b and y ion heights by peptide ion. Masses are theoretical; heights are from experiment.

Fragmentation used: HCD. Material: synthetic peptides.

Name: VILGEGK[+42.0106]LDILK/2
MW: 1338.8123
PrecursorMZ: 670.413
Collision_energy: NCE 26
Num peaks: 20
147.113 8 y1
213.160 67 b2
260.197 6 y2
326.244 11 b3
383.265 2 b4
479.284 3 y8^2
488.308 6 y4
507.795 5 y9^2
512.308 2 b5
564.337 80 y10^2
601.392 9 y5
620.879 7 y11^2
771.497 3 y6
828.519 31 y7
957.562 18 y8
967.546 3 b9
1014.583 92 y9
1080.630 2 b10
1127.667 100 y10
1240.751 2 y11

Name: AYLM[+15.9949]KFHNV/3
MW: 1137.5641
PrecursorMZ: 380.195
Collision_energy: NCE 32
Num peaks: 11
118.086 100 y1
232.129 39 y2
235.108 27 b2
369.188 96 y3
396.197 31 y6^2
452.739 41 y7^2
516.257 52 y4
534.271 9 y8^2
644.352 98 y5
791.387 43 y6
904.471 5 y7

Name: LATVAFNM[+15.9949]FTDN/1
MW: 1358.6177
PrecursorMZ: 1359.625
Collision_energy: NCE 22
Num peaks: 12
603.350 8 b6
643.239 22 y5
717.393 17 b7
757.282 92 y6
864.428 47 b8
904.351 69 y7
975.388 100 y8
1011.497 51 b9
1074.456 23 y9
1112.544 43 b10
1175.504 38 y10
1227.571 100 b11

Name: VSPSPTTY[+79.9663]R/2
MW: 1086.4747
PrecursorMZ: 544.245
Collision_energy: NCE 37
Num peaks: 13
175.119 7 y1
187.108 7 b2
359.152 53 y5^2
402.668 7 y6^2
418.149 3 y2
451.194 9 y7^2
494.710 1 y8^2
519.196 15 y3
620.244 28 y4
717.297 100 y5
804.329 40 y6
901.382 23 y7
988.414 3 y8

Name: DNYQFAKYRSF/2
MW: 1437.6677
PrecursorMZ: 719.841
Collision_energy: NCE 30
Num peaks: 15
230.077 100 b2
253.118 6 y2
393.140 39 b3
409.219 17 y3
459.745 6 y7^2
521.199 12 b4
523.775 12 y8^2
572.283 57 y4
605.306 31 y9^2
662.328 26 y10^2
668.267 10 b5
700.378 39 y5
771.415 69 y6
918.483 93 y7
1046.542 36 y8

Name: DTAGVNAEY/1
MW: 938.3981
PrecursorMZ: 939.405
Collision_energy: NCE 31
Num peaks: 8
217.082 15 b2
288.119 14 b3
311.124 12 y2
345.140 100 b4
382.161 6 y3
444.209 37 b5
558.252 9 b6
629.289 35 b7

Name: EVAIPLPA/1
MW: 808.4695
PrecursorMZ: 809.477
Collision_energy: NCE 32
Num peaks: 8
187.108 100 y2
229.118 9 b2
300.155 39 b3
300.192 3 y3
397.245 14 y4
413.239 5 b4
510.292 9 b5
623.376 2 b6

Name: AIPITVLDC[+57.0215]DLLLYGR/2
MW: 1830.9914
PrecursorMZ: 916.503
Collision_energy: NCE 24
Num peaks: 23
185.128 3 b2
232.140 11 y2
282.181 5 b3
395.204 12 y3
395.265 2 b4
496.313 3 b5
508.288 10 y4
595.381 6 b6
621.372 5 y5
708.465 2 b7
719.374 2 y12^2
734.456 3 y6
824.442 100 y14^2
849.483 3 y7
1009.514 8 y8
1124.541 21 y9
1211.634 1 b11
1237.625 24 y10
1324.718 2 b12
1336.693 10 y11
1437.741 15 y12
1550.825 2 y13
1647.877 4 y14

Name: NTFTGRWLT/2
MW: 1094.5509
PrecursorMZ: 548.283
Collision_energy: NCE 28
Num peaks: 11
216.098 36 b2
363.166 8 b3
367.203 1 y6^2
440.737 2 y7^2
464.214 5 b4
491.261 2 y8^2
575.330 11 y4
632.352 51 y5
733.399 86 y6
880.468 100 y7
981.515 3 y8

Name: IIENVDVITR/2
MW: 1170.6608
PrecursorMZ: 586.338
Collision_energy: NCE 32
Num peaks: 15
175.119 6 y1
227.175 29 b2
276.167 6 y2
356.218 4 b3
389.251 9 y3
470.261 3 b4
488.319 19 y4
529.796 1 y9^2
569.329 2 b5
603.346 33 y5
684.356 2 b6
702.414 13 y6
816.457 36 y7
945.500 100 y8
1058.584 11 y9

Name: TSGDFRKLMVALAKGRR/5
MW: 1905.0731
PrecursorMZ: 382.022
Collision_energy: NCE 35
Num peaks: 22
175.119 90 y1
189.087 7 b2
258.672 12 y4^2
294.190 35 y5^2
346.180 2 b9^3
350.732 47 y6^2
361.135 2 b4
386.251 100 y7^2
388.242 15 y3
435.785 57 y8^2
466.966 3 y12^3
501.305 43 y9^2
515.989 53 y13^3
516.336 55 y4
554.331 10 y14^3
557.848 8 y10^2
573.338 18 y15^3
587.374 15 y5
621.895 5 y11^2
660.361 13 b12^2
700.458 5 y6
771.495 3 y7

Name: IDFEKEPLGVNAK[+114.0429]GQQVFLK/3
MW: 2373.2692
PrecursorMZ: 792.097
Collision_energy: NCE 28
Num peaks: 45
147.113 17 y1
229.118 20 b2
260.197 17 y2
376.187 9 b3
407.265 28 y3
430.213 3 b7^2
505.229 11 b4
506.334 11 y4
515.266 5 b9^2
531.309 20 y8^2
564.800 3 b10^2
566.827 26 y9^2
621.822 6 b11^2
623.849 26 y10^2
633.324 7 b5
634.392 9 y5
657.340 9 b12^2
673.383 7 y11^2
701.894 7 y12^2
758.436 1 y13^2
762.367 31 b6
778.409 11 b13^2
806.962 31 y14^2
819.472 100 y7
859.420 5 b7
870.949 3 b15^2
871.483 10 y15^2
934.979 4 b16^2
935.531 19 y16^2
972.504 13 b8
984.513 7 b17^2
1000.052 10 y17^2
1029.525 20 b9
1058.047 5 b18^2
1061.610 26 y8
1073.586 13 y18^2
1114.589 3 b19^2
1128.594 26 b10
1131.100 12 y19^2
1132.647 16 y9
1242.636 8 b11
1246.690 19 y10
1313.674 6 b12
1402.780 3 y12
1612.917 3 y14

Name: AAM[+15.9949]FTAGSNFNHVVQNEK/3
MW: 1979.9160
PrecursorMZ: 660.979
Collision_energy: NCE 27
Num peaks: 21
143.081 7 b2
147.113 3 y1
290.117 30 b3
390.198 4 y3
427.230 3 y7^2
437.185 3 b4
518.257 7 y4
538.233 5 b5
557.786 2 y9^2
614.807 3 y10^2
617.325 12 y5
658.323 7 y11^2
686.834 49 y12^2
716.394 5 y6
722.352 72 y13^2
772.876 94 y14^2
846.410 100 y15^2
853.453 5 y7
919.928 14 y16^2
967.496 5 y8
1114.564 2 y9